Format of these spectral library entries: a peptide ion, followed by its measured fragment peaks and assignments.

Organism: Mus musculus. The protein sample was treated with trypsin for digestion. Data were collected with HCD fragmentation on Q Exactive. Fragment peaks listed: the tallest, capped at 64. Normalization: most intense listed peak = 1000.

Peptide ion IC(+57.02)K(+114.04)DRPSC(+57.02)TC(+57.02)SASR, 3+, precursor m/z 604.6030
BEGIN PEAKS
127.09/143
129.07/34
131.12/90
147.08/38
155.08/183
157.06/33
173.13/43
175.12/52 (y1)
199.11/45
227.10/39
244.17/43
246.13/36
246.16/284
257.10/32
274.12/46 (b2)
286.10/29
301.11/32
355.12/35
361.18/47
420.22/42 (y4)
429.71/38
438.22/35
491.28/181
528.90/82
547.90/111
552.32/401
560.25/30
566.59/35
566.91/201 (y13^3)
570.32/32
574.99/31
580.26/35 (y5)
583.65/35
589.33/655
591.26/123 (y10^2)
595.79/30
598.27/30
598.35/61
598.67/206
648.78/270 (y11^2)
667.82/43
672.25/44
690.26/36
690.37/65
712.83/116
728.40/53
735.39/74
747.38/314
750.94/35
757.93/102
769.84/553 (y12^2)
780.46/48
792.85/40
806.45/101
821.35/106
828.98/39
841.35/48 (y13-17^2)
849.39/47
849.86/1000 (y13^2)
850.02/35
875.44/107
981.56/95
990.46/304
1103.54/34
END PEAKS
Match confidence: 0.99